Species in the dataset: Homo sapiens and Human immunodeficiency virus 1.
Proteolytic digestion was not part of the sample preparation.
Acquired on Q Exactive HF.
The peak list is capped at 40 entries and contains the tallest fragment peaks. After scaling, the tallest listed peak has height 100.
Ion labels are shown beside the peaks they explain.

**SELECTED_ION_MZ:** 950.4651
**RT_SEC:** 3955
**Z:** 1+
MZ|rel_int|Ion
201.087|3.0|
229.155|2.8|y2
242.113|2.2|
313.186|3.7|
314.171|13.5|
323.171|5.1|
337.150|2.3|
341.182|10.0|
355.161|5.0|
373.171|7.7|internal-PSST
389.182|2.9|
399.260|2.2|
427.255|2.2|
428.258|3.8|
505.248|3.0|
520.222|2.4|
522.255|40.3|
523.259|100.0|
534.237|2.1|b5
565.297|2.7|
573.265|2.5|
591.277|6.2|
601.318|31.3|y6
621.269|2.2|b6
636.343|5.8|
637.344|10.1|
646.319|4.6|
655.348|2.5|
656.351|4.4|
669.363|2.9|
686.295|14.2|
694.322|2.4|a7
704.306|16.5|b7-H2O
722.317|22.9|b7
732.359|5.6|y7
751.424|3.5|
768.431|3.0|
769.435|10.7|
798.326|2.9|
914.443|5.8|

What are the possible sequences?
FAMPSSTPL
Estimated confidence: secure

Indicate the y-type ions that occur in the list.
y2, y6 and y7.